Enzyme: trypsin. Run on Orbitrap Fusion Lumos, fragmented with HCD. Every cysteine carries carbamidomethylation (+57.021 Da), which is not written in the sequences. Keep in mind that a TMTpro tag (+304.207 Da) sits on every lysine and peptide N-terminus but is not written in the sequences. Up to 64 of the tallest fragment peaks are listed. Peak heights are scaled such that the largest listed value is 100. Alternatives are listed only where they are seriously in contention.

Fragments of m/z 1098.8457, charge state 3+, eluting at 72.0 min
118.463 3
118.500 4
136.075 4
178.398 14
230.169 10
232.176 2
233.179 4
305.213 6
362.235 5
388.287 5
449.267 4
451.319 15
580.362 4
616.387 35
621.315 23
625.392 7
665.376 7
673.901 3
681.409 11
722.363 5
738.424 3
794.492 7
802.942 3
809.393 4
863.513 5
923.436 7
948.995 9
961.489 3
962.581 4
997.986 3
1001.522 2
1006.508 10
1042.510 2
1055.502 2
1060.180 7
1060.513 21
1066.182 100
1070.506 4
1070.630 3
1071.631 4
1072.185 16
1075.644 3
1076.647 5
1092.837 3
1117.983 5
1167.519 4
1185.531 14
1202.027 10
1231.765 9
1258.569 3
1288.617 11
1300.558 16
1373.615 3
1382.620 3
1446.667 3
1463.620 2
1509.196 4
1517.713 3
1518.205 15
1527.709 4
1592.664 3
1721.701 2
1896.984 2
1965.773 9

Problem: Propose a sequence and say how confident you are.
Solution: GSGDTSNFDDYEEEDIRVS[Phospho]ITEK - 0.99

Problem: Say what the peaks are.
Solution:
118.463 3 ?
118.500 4 ?
136.075 4 imm Y
178.398 14 ?
230.169 10 ?
232.176 2 ?
233.179 4 ?
305.213 6 cleaved tag
362.235 5 b1
388.287 5 ?
449.267 4 b2
451.319 15 y1
580.362 4 y2
616.387 35 y8-H3PO4++
621.315 23 b4
625.392 7 ?
665.376 7 y8++
673.901 3 y9-H3PO4++
681.409 11 y3
722.363 5 b5
738.424 3 y10-H3PO4++
794.492 7 y4
802.942 3 y11-H3PO4++
809.393 4 b6
863.513 5 y5-H3PO4
923.436 7 b7
948.995 9 y13-H3PO4++
961.489 3 y5
962.581 4 y6-H3PO4
997.986 3 y13++
1001.522 2 ?
1006.508 10 y14-H3PO4++
1042.510 2 a8
1055.502 2 y14++
1060.180 7 ?
1060.513 21 ?
1066.182 100 parent-H3PO4+++
1070.506 4 b8
1070.630 3 ?
1071.631 4 ?
1072.185 16 ?
1075.644 3 ?
1076.647 5 ?
1092.837 3 parent-H2O+++
1117.983 5 b17++
1167.519 4 b18++
1185.531 14 b9
1202.027 10 b19-H3PO4++
1231.765 9 y8-H3PO4
1258.569 3 b20-H3PO4++
1288.617 11 y19-H3PO4++
1300.558 16 b10
1373.615 3 b22-H3PO4++
1382.620 3 ?
1446.667 3 ?
1463.620 2 b11
1509.196 4 ?
1517.713 3 ?
1518.205 15 ?
1527.709 4 ?
1592.664 3 b12
1721.701 2 b13
1896.984 2 y13-H3PO4
1965.773 9 b15

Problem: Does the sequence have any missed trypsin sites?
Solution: Uncut after R17; total 1.

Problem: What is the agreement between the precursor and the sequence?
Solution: m/z calculated: 1098.8443. Resulting error: +1.3 ppm.

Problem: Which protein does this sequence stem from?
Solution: cAMP-dependent protein kinase catalytic subunit beta (PRKACB, P22694), residues 321 to 343.